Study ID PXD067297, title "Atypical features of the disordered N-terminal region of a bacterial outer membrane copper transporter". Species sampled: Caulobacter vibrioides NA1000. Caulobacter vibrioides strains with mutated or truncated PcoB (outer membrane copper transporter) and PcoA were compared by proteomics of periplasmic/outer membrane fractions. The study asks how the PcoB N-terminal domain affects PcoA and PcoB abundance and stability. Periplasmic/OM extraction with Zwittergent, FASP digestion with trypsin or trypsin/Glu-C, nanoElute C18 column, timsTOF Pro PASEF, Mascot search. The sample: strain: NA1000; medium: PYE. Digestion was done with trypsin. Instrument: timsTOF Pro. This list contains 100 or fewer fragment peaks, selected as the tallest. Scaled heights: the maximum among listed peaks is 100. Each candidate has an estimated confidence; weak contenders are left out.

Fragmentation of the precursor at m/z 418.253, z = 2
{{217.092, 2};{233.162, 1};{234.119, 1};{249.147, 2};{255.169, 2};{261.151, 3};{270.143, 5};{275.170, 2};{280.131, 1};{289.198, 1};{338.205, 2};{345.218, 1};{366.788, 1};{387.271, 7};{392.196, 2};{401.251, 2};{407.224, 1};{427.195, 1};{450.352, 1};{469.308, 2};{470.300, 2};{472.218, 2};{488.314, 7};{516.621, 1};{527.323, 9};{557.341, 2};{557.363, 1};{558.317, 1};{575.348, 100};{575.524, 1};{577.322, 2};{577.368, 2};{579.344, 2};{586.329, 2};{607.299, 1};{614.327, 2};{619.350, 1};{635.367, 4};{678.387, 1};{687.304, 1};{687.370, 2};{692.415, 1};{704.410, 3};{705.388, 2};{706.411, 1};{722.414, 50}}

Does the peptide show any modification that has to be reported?
No, there is none to report.

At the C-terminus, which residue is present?
R (arginine).

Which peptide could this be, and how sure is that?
{"LFSTVLR": "secure, 99%"}

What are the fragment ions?
233.16: a2
387.27: y3
470.30: y4-H2O
488.31: y4
557.34: y5-H2O
558.32: y5-NH3
575.35: y5
704.41: y6-H2O
705.39: y6-NH3
722.41: y6

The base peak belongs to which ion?
m/z 575.348 is y5: the last 5 residues (STVLR), charge 1+.